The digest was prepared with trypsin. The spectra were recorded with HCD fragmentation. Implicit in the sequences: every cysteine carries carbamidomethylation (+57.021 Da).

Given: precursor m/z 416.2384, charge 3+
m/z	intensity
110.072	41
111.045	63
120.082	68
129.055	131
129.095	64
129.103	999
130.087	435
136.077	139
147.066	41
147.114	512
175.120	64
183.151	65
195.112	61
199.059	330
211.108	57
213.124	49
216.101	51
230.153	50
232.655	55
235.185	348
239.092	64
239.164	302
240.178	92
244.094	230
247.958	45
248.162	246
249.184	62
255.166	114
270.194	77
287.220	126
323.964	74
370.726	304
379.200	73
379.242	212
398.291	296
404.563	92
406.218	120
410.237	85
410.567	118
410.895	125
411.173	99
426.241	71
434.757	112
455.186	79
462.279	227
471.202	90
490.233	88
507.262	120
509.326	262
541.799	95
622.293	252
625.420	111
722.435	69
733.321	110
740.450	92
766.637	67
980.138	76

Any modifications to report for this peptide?
Nope.

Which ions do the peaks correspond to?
[(147.11, "y1 +K"), (248.16, "y2 +T"), (379.20, "y3 +M"), (507.26, "y4 +Q"), (622.29, "y5 +D"), (270.19, "b2 +RL"), (398.29, "b3 +K"), (249.18, "b4++ +V"), (625.42, "b5 +Q"), (740.45, "b6 +D"), (370.73, "b6++"), (434.76, "b7++ +Q"), (129.10, "y1-H2O"), (130.09, "y1-NH3"), (230.15, "y2-H2O"), (490.23, "y4-NH3"), (733.32, "y6-NH3"), (240.18, "b4-H2O++"), (722.44, "b6-H2O"), (426.24, "b7-NH3++"), (541.80, "b9-H2O++"), (410.24, "parent-H2O+++"), (410.57, "parent-NH3+++"), (216.10, "internal-QD-CO"), (244.09, "internal-QD")]

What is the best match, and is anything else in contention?
RLKVQDQMTK, confident

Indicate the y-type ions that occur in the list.
y1, y2, y3, y4 and y5.

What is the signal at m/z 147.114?
The identity of the m/z 147.114 peak is y1: the last residue (K), charge 1+.

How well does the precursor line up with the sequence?
Calculated m/z 416.2361 implies an error of +5.6 ppm.

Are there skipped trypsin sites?
Yes: after R1 and K3 (2 in all).